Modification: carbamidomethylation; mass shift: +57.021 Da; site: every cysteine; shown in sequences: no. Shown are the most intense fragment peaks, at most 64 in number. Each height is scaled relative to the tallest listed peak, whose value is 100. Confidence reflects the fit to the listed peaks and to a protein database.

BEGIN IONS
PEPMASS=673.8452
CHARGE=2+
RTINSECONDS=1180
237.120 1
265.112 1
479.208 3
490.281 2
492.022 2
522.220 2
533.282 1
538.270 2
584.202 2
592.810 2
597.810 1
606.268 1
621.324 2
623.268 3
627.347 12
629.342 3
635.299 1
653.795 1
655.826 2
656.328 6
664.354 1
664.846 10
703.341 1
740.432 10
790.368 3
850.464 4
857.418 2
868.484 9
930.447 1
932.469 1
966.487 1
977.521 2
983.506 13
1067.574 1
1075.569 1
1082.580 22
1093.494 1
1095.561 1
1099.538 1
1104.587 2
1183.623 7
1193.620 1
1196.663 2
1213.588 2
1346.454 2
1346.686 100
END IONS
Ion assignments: 490.281 y4; 627.347 y5; 740.432 y6; 868.484 y7; 983.506 y8; 1082.580 y9; 1183.623 y10; 479.208 b4; 857.418 b7; 1099.538 b9; 850.464 y7-H2O; 966.487 y8-NH3; 533.282 y9-NH3^2+; 703.341 b6-NH3; 237.120 a2; 664.846 precursor-H2O^2+; 1346.686 precursor
What it could be:
- YTVDQIHELTK [99%]
Elemental formula: C60H95N15O20
Calculated mass: 1345.6878 Da
Precursor mass error: -8.9 ppm
Share of listed intensity explained: 79%
Backbone bonds with an ion: 8 of 10
Source protein: Carbamoyl phosphate synthase arginine-specific large chain, mitochondrial (PDIGIT_LOCUS4628, A0A9W4U9L6)
Protein's organism: Periconia digitata
Residues the ladder does not order: E8-L9, T10-K11

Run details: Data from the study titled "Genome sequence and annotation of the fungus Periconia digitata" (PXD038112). Taxon: Periconia digitata. Conditions of this sample: strain: Y3 (CNCM I-4278); material: mycelium. The protein sample was treated with trypsin for digestion. The mass spectrometer used for acquisition was timsTOF Pro.